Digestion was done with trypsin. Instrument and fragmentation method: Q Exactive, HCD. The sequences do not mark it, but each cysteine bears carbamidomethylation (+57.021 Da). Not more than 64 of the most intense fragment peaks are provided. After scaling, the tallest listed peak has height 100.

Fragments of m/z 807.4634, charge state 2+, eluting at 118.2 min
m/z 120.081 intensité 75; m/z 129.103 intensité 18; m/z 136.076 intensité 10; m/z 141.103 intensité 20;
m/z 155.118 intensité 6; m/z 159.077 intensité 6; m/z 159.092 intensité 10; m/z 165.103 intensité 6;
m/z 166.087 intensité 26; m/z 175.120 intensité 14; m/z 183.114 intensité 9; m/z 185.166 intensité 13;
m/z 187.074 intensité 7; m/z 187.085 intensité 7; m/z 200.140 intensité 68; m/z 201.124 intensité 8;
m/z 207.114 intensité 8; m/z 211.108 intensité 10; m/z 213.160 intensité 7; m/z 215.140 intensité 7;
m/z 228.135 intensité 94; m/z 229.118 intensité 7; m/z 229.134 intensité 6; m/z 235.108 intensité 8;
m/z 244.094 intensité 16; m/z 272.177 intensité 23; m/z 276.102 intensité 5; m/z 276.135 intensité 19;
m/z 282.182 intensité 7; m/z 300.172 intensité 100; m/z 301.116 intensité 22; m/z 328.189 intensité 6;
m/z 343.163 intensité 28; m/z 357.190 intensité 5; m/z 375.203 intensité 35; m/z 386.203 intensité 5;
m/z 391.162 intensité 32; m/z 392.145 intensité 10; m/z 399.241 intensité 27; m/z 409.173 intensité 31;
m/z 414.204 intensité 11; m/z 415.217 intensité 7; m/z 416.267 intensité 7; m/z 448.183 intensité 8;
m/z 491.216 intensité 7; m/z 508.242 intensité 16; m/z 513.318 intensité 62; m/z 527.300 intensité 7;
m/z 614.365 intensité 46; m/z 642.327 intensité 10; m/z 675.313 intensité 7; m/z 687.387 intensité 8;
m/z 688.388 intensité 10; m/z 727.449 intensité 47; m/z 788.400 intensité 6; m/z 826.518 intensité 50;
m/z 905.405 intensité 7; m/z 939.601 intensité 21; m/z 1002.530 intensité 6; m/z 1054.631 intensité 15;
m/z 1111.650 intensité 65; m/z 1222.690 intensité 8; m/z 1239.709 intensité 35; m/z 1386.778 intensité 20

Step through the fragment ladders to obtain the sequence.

Precursor (2+) at m/z 807.4634: neutral mass 1612.912 Da.

y series, C-terminal residue first, counted from water plus a proton (19.018):
y1 175.120: +156.102 = R
y3 416.267: +241.147 = a gap that may be L/I + Q (this step gives no order)
y4 513.318: +97.051 = P
y5 614.365: +101.047 = T
y6 727.449: +113.084 = L/I
y7 826.518: +99.069 = V
y8 939.601: +113.083 = L/I
y9 1054.631: +115.030 = D
y10 1111.650: +57.019 = G
y11 1239.709: +128.059 = Q
y12 1386.778: +147.069 = F
Step from the last y ion to MH+: 227.14 = a gap that may be A + R, or L/I + N, or Q + V (this step gives no order)

Reading the b ions from the N-terminus, with a proton (1.007) as the start:
b2 228.135: +227.128 = a gap that may be A + R, or L/I + N, or Q + V (this step gives no order)
b3 375.203: +147.068 = F
b? 675.313: +300.110 = a gap that may be H + Y, or N + W (this step gives no order)
b? 788.400: +113.087 = L/I

That gives {227.128}FQGDLVLTP{241.147}R; these steps do not settle the rest. L is written for L/I.

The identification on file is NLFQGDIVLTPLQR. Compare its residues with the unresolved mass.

Gap 227.128 -> NL (227.127)
Gap 241.147 -> LQ (241.143)
Whole peptide: calculated 1612.894 Da, measured 1612.912.

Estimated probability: 99%
Fragment assignments:
ion	m/z
b2+	228.135
imm F	120.081
a2+	200.140
y10+	1111.650
y4+	513.318
y7+	826.518
y6+	727.449
y5+	614.365
b3+	375.203
y11+	1239.709
QGD internal	301.116
y8+	939.601
y12+	1386.778
FQ internal	276.135
y9+	1054.631
y1+	175.120
IV-CO internal	185.166
b2-NH3+	211.108
FQGD internal	448.183
y11-NH3+	1222.690
DI-CO internal	201.124
IV internal	213.160
LT internal	215.140
y3+	416.267
DI internal	229.118
b6+	675.313
DIV internal	328.189
b7+	788.400
b3-H2O+	357.190